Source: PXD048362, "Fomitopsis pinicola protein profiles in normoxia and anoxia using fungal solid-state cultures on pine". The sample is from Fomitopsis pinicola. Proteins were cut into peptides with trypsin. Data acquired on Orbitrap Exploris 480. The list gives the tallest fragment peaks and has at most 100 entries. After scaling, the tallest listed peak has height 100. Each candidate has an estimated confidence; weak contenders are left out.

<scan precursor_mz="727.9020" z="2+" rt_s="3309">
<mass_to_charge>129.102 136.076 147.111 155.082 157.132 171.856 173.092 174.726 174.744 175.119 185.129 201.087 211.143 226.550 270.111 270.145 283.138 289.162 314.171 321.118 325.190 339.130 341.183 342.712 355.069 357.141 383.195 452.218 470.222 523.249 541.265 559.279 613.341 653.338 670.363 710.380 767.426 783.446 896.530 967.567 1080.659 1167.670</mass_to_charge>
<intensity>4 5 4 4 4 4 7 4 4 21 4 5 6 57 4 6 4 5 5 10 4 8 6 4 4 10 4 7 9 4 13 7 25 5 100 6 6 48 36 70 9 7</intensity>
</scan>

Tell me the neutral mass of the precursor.
A neutral mass of 1453.789 Da follows from (m/z − 1.00728) × 2.

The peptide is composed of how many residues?
Its length is 14 residues.

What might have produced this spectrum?
- EASSIALIGPQVNR: confident

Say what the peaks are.
175.12 (y1) | 289.16 (y2) | 613.34 (y5) | 670.36 (y6) | 783.45 (y7) | 896.53 (y8) | 967.57 (y9) | 1080.66 (y10) | 201.09 (b2) | 653.34 (y6-NH3) | 270.11 (b3-H2O) | 357.14 (b4-H2O) | 470.22 (b5-H2O) | 541.27 (b6-H2O) | 767.43 (b8-H2O) | 173.09 (a2) | 155.08 (int. GP) | 157.13 (int. IA-CO) | 185.13 (int. IA) | 283.14 (int. GPQ)

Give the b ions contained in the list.
b2.